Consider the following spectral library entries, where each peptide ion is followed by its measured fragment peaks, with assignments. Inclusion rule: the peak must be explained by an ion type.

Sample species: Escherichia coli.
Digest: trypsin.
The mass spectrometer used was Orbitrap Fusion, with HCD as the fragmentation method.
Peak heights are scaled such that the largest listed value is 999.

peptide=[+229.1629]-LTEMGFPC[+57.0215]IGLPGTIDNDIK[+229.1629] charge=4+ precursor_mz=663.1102
120.081	389	immonium F
155.081	73	int. PG
229.118	34	int. ID
230.077	59	int. DN
230.095	140	int. PC[+57.0215]-CO
238.118	130	int. PGT-H2O
256.129	144	int. PGT
258.090	310	int. PC[+57.0215]
315.265	49	a1
331.143	73	int. C[+57.0215]IG
343.260	89	b1
345.103	42	int. DND
351.202	52	y4-NH3^2+
369.212	42	int. LPGT
371.174	117	int. PC[+57.0215]I
376.281	999	y1
428.196	234	int. PC[+57.0215]IG
444.307	76	b2
484.240	137	int. PGTID
489.365	550	y2
541.280	146	int. PC[+57.0215]IGL
545.356	52	a3
573.350	328	b3
592.332	75	y9-H2O^2+
601.337	120	y9^2+
604.392	221	y3
676.395	41	a4
701.409	45	y4-NH3
704.390	185	b4
718.435	204	y4
761.411	954	b5
816.437	86	y5-NH3
833.462	256	y5
880.485	359	a6
908.480	842	b6
946.545	54	y6
1104.615	36	y8
1165.561	74	b8
1183.654	35	y9-H2O
1201.667	150	y9
1335.668	73	b10
1448.751	57	b11
Chance of being right: 99%

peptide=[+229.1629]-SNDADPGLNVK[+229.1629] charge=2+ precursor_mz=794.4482
268.165	12	int. PGL
289.213	29	a1
317.208	68	b1
376.282	253	y1
382.208	50	int. PGLN
403.256	20	a2
431.252	43	b2
475.350	112	y2
481.277	36	int. PGLNV
546.278	376	b3
572.362	29	y3-NH3
589.393	137	y3
617.315	85	b4
702.477	42	y4
714.331	40	b5-H2O
715.316	35	b5-NH3
732.342	999	b5
759.497	43	y5
785.442	65	precursor-H2O^2+
785.934	99	precursor-NH3^2+
829.395	11	b6
839.525	37	y6-NH3
856.550	953	y6
886.416	73	b7
971.504	33	a8
971.578	34	y7
999.500	52	b8
1042.615	81	y8
1085.547	12	a9
1113.542	86	b9
1157.641	15	y9
1184.613	13	a10
1212.610	36	b10
1271.683	18	y10
Chance of being right: 99%

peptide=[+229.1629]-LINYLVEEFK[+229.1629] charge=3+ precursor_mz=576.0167
120.081	120	immonium F
136.075	342	immonium Y
201.123	51	int. VE-CO
229.118	63	int. VE
231.097	28	int. EE-CO
241.081	42	int. EE-H2O
259.092	30	int. EE
262.179	68	y2^2+
315.265	50	a1
343.260	115	b1
376.282	519	y1
428.349	20	a2
456.344	157	b2
523.350	506	y2
542.392	26	a3
570.387	867	b3
634.381	66	y3-H2O
652.392	298	y3
705.455	253	a4
733.450	999	b4
763.424	86	y4-H2O
781.435	385	y4
818.539	68	a5
829.508	17	b5-NH3
846.533	483	b5
880.502	210	y5
945.602	92	b6
1074.642	36	b7
Chance of being right: 99%

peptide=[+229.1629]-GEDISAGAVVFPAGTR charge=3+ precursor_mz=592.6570
120.080	278	immonium F
158.092	80	y1-NH3
169.097	61	int. PA
175.118	351	y1
216.097	116	int. SAG
226.118	81	int. PAG
228.134	70	int. GAV
251.142	317	y5^2+
316.162	64	y3-NH3
327.165	61	int. PAGT
333.187	80	y3
404.224	184	y4
483.267	58	y5-H2O
484.251	216	y5-NH3
501.277	999	y5
531.267	769	b3
631.320	96	y6-NH3
644.350	505	b4
648.345	960	y6
713.372	523	b5-H2O
731.382	379	b5
747.413	935	y7
802.420	188	b6
846.481	267	y8
859.440	831	b7
902.482	159	a8
917.516	92	y9
930.477	887	b8
974.539	125	y10
1029.546	202	b9
Chance of being right: 99%

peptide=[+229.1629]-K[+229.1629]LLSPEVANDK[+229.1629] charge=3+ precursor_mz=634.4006
294.223	274	b1^2+
350.765	663	b2^2+
376.281	586	y1
407.307	592	b3^2+
441.819	127	b4-H2O^2+
450.823	888	b4^2+
473.297	94	y2-H2O
491.308	165	y2
499.350	96	b5^2+
501.279	130	y7^2+
563.871	999	b6^2+
587.438	133	b1
605.351	394	y3
613.405	379	b7^2+
628.394	236	precursor-H2O^3+
628.726	334	precursor-NH3^3+
648.923	203	b8^2+
676.388	484	y4
700.523	67	b2
763.459	97	b10^2+
775.456	226	y5
785.612	76	a3
813.607	160	b3
900.640	215	b4
1001.550	318	y7
1088.584	243	y8
1126.738	80	b6
Chance of being right: 99%